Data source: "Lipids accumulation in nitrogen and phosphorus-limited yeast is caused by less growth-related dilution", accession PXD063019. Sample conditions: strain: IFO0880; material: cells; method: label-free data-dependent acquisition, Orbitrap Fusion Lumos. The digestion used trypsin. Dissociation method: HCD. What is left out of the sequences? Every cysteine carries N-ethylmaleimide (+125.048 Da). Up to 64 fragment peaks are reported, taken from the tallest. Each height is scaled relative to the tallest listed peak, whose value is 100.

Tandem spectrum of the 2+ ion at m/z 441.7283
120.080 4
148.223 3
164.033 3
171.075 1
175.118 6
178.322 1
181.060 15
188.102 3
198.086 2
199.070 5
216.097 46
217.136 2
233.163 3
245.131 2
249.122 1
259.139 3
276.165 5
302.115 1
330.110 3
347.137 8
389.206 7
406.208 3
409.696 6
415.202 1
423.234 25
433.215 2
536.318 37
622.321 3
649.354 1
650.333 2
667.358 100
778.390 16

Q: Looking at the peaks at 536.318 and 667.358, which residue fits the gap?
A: A gap of 131.040 fits methionine (M), residue mass 131.040.

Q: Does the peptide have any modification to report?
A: No, there is none to report.

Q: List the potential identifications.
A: SQMLFTR (confidence 99%)

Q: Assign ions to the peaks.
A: 175.118 y1; 276.165 y2; 423.234 y3; 536.318 y4; 667.358 y5; 216.097 b2; 347.137 b3; 259.139 y2-NH3; 406.208 y3-NH3; 650.333 y5-NH3; 778.390 y6-NH3; 389.206 y6-H2O^2; 198.086 b2-H2O; 199.070 b2-NH3; 330.110 b3-NH3; 188.102 a2; 433.215 prec-NH3^2; 217.136 internal ML-CO; 245.131 internal ML; 249.122 internal FT; 120.080 immonium F